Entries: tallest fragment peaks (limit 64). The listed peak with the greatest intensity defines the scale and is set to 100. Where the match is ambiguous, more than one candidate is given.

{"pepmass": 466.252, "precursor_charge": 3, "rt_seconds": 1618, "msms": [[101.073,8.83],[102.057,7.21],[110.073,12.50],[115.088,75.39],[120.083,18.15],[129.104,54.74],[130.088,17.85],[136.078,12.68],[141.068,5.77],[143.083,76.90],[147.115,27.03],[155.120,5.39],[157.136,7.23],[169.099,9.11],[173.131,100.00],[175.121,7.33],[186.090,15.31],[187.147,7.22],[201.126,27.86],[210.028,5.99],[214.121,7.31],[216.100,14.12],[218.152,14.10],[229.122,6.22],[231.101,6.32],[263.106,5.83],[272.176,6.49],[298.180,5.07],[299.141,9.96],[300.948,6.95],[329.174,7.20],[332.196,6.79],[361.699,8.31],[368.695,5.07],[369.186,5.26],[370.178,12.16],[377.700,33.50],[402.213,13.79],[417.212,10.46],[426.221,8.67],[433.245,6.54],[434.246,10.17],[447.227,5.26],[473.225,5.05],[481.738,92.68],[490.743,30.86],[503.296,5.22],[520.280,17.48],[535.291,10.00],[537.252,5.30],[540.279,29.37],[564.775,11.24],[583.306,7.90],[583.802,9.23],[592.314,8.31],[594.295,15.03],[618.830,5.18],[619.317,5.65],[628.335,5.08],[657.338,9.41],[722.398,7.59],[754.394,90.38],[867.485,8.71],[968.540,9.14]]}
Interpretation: AAANTTLPHSSGAAK [0.99]
Observed mass: 1395.734 Da; Residues the ladder does not order: S11-A13
Fragment matches:
  110.073 immonium H
  115.088 a2+
  129.104 y1-H2O+
  130.088 y1-NH3+
  143.083 b2+
  147.115 y1+
  186.090 int. AN
  201.126 y2-NH3+
  214.121 b3+
  216.100 int. NT
  218.152 y2+
  329.174 y7++
  368.695 y8-H2O++
  369.186 y8-NH3++
  377.700 y8++
  433.245 y5+
  434.246 y9++
  520.280 y6+
  535.291 y11++
  537.252 int. PHSSGA
  583.306 y12-H2O++
  583.802 y12-NH3++
  592.314 y12++
  618.830 y13-H2O++
  619.317 y13-NH3++
  657.338 y7+
  722.398 b8-H2O+
  754.394 y8+
  867.485 y9+

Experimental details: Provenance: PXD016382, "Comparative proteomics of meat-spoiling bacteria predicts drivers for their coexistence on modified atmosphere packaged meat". Experimental condition: material: bacterial cells; medium: meat simulation medium; time: exponential growth phase. Digest: trypsin. How were the spectra acquired? On Q Exactive HF-X, using HCD.